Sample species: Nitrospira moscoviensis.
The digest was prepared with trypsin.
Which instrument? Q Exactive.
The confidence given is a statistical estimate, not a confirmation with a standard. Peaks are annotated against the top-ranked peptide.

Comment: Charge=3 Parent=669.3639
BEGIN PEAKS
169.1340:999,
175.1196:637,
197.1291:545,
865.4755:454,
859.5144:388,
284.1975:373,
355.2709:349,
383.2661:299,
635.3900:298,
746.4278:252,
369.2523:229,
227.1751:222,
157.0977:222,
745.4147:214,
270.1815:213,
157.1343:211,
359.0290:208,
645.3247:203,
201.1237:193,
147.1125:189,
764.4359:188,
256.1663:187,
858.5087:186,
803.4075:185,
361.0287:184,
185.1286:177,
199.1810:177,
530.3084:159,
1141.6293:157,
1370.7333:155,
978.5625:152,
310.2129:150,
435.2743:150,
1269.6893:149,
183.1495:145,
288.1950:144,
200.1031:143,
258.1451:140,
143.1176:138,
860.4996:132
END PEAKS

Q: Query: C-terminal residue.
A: Arginine, symbol R.

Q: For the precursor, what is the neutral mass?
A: Mass (neutral) 2005.070 Da, computed as (m/z − 1.00728) × 3.

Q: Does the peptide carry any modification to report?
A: Nope.

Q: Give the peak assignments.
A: y1 (175.1196) | y3 (435.2743) | y5 (635.3900) | y6 (764.4359) | y7 (865.4755) | y8 (978.5625) | y9 (1141.6293) | y10 (1269.6893) | y11 (1370.7333) | b2 (157.0977) | b3 (270.1815) | y6-H2O (746.4278) | int VLA (284.1975)

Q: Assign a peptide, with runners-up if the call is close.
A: GVLAGTHTQYLTESLLFR
Match confidence: confident

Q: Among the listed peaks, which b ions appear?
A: b2 and b3.

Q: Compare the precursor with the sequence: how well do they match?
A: Calculated m/z 669.3617 implies an error of +3.3 ppm.

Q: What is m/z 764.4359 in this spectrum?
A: m/z 764.4359: y6, the last 6 residues (ESLLFR), charge 1+.